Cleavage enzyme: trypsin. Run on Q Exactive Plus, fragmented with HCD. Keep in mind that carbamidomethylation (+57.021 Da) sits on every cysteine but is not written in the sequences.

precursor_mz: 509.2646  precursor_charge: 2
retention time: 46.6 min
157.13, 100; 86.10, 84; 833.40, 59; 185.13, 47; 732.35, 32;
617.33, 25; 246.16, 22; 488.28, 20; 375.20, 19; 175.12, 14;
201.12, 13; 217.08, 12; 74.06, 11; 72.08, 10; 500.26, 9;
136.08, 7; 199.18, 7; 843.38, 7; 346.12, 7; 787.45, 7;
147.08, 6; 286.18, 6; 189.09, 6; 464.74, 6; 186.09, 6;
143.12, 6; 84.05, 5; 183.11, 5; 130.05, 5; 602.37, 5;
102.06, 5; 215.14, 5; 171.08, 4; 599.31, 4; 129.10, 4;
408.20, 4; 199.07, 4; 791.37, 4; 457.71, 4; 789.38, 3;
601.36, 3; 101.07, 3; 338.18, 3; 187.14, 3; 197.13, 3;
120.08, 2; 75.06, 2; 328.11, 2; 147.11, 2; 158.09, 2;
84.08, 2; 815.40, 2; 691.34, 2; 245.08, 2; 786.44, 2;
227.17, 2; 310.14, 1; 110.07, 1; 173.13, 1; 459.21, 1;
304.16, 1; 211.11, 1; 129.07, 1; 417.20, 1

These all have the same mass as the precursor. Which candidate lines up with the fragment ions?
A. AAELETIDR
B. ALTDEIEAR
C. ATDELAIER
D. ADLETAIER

B, peptide ALTDEIEAR. Looking at matched b and y ions, we get 1 for A, 10 for B, 4 for C and 3 for D.

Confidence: 0.99
Annotation: 74.06 Imm-T, 84.05 Imm-E-H2O, 86.10 Imm-L/I, 102.06 Imm-E, 157.13 a2, 158.09 y1-NH3, 175.12 y1, 185.13 b2, 187.14 internal-LT-CO, 189.09 internal-TD-CO, 197.13 internal-LT-H2O, 199.07 internal-TD-H2O, 215.14 internal-LT, 217.08 internal-TD, 245.08 internal-DE, 246.16 y2, 286.18 b3, 328.11 internal-TDE-H2O, 346.12 internal-TDE, 375.20 y3, 408.20 y7-H2O²⁺, 417.20 y7²⁺, 459.21 internal-LTDE, 464.74 y8-H2O²⁺, 488.28 y4, 500.26 prec-H2O²⁺, 599.31 y5-H2O, 617.33 y5, 732.35 y6, 833.40 y7